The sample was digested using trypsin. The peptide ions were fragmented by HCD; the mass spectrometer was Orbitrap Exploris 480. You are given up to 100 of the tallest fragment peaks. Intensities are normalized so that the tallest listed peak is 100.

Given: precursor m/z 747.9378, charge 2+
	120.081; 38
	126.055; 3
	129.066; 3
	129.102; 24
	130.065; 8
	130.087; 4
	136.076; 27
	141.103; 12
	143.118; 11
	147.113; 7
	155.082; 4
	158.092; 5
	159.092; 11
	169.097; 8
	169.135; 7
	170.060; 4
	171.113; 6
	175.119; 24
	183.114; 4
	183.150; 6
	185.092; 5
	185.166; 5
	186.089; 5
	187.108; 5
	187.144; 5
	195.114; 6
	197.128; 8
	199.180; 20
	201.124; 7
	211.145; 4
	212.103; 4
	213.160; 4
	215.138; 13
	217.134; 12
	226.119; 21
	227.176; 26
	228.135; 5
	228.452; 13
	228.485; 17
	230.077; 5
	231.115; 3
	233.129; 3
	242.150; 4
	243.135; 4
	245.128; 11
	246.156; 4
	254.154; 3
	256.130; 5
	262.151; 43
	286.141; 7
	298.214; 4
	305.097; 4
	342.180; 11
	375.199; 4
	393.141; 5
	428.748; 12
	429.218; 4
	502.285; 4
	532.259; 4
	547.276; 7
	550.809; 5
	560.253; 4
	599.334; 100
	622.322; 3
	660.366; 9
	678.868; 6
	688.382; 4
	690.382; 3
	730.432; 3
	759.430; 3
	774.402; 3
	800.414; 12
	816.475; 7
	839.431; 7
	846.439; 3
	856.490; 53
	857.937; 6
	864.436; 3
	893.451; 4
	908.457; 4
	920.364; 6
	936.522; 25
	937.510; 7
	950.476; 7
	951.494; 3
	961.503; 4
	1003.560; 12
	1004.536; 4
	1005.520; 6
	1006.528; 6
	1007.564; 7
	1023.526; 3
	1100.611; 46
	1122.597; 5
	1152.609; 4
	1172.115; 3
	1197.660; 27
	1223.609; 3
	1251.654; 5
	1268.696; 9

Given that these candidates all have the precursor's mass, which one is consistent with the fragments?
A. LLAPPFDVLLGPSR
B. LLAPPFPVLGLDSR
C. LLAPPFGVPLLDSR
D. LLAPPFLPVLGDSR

Candidate B. Matched b and y ions: 13 for A, 16 for B, 13 for C and 14 for D.

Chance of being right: 99%
Marked peaks: y1 at 175.119; y2 at 262.151; y5 at 547.276; y6 at 660.366; y7 at 759.430; y8 at 856.490; y8^2 at 428.748; y9 at 1003.560; y9^2 at 502.285; y10 at 1100.611; y10^2 at 550.809; y11 at 1197.660; y11^2 at 599.334; y12 at 1268.696; b2 at 227.176; b3 at 298.214; y1-17 at 158.092; y2-17 at 245.128; a2 at 199.180; internal AP-28 at 141.103; internal LG-28 at 143.118; internal AP at 169.097; internal PV-28 at 169.135; internal LG at 171.113; internal VL-28 at 185.166; internal PP at 195.114; internal PV at 197.128; internal VL at 213.160; internal GLD at 286.141; internal PPF at 342.180; imm F at 120.081